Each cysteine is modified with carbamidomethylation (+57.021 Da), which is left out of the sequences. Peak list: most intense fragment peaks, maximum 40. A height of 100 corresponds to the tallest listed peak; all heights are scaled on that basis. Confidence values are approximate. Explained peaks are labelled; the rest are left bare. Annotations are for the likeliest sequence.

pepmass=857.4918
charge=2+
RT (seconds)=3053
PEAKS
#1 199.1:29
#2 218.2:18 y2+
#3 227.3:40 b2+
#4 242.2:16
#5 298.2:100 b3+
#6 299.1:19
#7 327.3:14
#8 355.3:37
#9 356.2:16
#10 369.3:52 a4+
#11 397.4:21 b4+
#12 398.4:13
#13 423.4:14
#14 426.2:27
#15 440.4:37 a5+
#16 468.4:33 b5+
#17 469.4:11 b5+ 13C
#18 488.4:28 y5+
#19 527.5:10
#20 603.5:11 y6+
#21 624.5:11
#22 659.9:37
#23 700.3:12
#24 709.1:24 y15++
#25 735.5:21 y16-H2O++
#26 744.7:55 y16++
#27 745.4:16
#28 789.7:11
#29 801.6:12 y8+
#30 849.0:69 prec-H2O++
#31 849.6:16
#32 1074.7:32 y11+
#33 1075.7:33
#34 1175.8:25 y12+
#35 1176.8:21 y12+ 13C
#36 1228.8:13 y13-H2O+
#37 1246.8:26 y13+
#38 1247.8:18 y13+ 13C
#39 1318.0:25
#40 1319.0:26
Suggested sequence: LIAVAATGTDVVDKAAAK [0.99]
Mods: none; Precursor mass error: +1.0 ppm; Share of listed intensity explained: 64%; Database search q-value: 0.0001; Organism: Methylorubrum extorquens; Measured neutral mass: 1712.969 Da

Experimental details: The sample is from Methylorubrum extorquens PA1. Recorded for this sample: strain: PA1; material: bacterial cells. For digestion, trypsin was used. Precursors were fragmented using HCD; instrument: Orbitrap Fusion. Fragment m/z values are accurate only to about 0.5.